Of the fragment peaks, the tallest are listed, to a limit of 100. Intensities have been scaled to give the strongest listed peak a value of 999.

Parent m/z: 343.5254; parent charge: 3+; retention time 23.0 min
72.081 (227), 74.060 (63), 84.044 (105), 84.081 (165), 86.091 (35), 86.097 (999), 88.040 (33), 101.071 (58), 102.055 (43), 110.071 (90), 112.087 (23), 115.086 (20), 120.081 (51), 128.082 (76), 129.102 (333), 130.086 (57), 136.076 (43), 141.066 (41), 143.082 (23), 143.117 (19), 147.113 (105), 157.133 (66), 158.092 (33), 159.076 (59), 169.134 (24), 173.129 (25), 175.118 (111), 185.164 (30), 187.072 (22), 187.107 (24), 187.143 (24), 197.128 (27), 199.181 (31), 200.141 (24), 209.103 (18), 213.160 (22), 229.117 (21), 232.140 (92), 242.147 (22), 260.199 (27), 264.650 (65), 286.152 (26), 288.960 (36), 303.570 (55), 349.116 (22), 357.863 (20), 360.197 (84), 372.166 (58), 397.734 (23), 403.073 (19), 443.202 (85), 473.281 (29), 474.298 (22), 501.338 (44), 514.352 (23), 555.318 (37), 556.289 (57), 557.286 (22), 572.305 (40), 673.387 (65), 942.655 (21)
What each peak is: 84.044 [imm. Q-NH3], 86.097 [imm. L/I], 101.071 [imm. Q], 110.071 [imm. H], 112.087 [imm. R-NH3], 136.076 [imm. Y], 158.092 [y1-NH3], 175.118 [y1], 209.103 [HA internal], 232.140 [y2], 242.147 [LQ internal], 360.197 [y3], 372.166 [b3], 397.734 [y7++], 443.202 [b4], 473.281 [y4], 556.289 [b5]
Peptide matches: {"AYHAILQGR": 0.99}
Mods: none | Chemical formula: C46H73N15O12 | Monoisotopic mass: 1027.5563 Da | Precursor error: -1.9 ppm | Explained intensity: 46% | Bond coverage: 7 of 8 | Source protein: Focadhesin (FOCAD, A0A3Q1MN26) | Measured neutral mass: 1027.554 Da

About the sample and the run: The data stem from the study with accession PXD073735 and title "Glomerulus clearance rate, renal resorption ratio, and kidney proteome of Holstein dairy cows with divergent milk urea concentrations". The biological material was derived from Bos taurus. The sample: strain: German Holstein; material: kidney cortex and medulla; medium: total mixed ration, 15% crude protein. Digestion protease: trypsin. MS instrument: Q Exactive HF.